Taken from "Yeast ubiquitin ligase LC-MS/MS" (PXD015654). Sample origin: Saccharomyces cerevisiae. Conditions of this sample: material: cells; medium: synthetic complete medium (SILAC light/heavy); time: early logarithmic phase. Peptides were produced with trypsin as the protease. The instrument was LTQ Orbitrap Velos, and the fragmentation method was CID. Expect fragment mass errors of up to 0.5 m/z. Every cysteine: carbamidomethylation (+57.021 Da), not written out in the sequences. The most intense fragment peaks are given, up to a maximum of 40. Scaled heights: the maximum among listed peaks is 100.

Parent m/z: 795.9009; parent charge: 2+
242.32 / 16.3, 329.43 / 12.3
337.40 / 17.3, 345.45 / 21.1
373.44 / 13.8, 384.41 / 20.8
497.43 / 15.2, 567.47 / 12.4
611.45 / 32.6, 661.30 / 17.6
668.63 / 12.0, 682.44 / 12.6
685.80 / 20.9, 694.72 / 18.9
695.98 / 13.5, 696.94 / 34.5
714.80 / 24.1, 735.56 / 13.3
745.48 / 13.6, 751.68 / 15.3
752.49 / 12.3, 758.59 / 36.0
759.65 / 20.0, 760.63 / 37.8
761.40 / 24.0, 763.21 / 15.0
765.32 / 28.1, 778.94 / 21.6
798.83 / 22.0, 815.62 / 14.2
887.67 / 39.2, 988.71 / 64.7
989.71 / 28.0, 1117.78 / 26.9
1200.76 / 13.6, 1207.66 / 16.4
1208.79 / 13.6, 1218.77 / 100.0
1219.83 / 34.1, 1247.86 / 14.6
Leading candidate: TTGITETEFNIGSSK(+6)
Estimated confidence: 99%
Modified residues: a heavy SILAC label on K15 | Theoretical neutral mass: 1589.7880 Da | Intensity explained: 57% | Cleavages seen: 9 of 14 | Species: Saccharomyces cerevisiae
Peak annotations: 242.32 b3-H2O | 345.45 a4 | 373.44 b4 | 384.41 y4 | 497.43 y5 | 611.45 y6 | 745.48 y14++ | 758.59 y7 | 759.65 y7 iso1 | 815.62 b8-H2O | 887.67 y8 | 988.71 y9 | 989.71 y9 iso1 | 1117.78 y10 | 1200.76 y11-H2O | 1207.66 b11 | 1208.79 b11 iso1 | 1218.77 y11 | 1219.83 y11 iso1